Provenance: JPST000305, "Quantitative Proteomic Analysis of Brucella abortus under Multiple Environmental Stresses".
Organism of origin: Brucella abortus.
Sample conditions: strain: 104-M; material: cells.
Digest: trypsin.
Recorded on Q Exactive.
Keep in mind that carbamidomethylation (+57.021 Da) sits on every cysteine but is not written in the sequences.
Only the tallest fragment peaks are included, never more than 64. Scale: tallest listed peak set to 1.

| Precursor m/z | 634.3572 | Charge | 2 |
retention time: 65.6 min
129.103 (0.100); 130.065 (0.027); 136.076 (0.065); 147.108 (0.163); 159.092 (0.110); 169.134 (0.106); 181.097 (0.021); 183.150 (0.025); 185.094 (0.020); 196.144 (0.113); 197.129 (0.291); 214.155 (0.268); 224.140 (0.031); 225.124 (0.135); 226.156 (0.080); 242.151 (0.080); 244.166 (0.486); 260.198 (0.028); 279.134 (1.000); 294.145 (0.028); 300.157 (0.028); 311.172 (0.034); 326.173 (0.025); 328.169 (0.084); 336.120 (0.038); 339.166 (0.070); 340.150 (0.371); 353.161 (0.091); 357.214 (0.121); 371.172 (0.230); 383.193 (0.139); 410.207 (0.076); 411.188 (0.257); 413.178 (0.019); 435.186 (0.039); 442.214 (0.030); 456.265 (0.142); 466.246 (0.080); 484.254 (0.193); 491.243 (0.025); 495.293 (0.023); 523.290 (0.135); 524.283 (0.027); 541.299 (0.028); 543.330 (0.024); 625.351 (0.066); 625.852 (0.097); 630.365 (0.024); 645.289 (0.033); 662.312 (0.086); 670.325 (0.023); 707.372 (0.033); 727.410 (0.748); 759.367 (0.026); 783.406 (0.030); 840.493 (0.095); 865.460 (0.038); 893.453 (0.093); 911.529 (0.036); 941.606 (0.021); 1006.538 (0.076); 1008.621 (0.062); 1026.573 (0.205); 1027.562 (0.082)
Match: QLDALPSWLPK
Certainty: 99%
Modifications: none
Precursor error: +2.1 ppm
Bond coverage: 7 of 10
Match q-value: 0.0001
From protein: Multifunctional fusion protein (secF, Q57CH6)
Protein positions: 31-41
Species: Brucella abortus
Precursor neutral mass: 1266.700 Da
Order taken from the database: Q1-L2, W8-L9, P10-K11
Annotated peaks:
y(6)+: 727.410
y(2)+: 244.166
b(3)-NH3+: 340.150
a(2)+: 214.155
b(4)-NH3+: 411.188
internal PSW: 371.172
y(9)+: 1026.573
internal LPSW: 484.254
y(8)++: 456.265
b(5)-H2O+: 523.290
b(2)-NH3+: 225.124
W immonium: 159.092
y(1)-H2O+: 129.103
precursor-NH3++: 625.852
y(7)+: 840.493
b(8)-H2O+: 893.453
internal PSW-H2O: 353.161
y(2)-H2O+: 226.156
b(2)+: 242.151
b(9)-H2O+: 1006.538
b(4)-H2O+: 410.207
b(3)-H2O+: 339.166
precursor-H2O++: 625.351
y(8)+: 911.529
b(7)-H2O+: 707.372
b(2)-H2O+: 224.140
internal LDA: 300.157
b(5)+: 541.299
y(5)+: 630.365
y(4)+: 543.330
internal PS: 185.094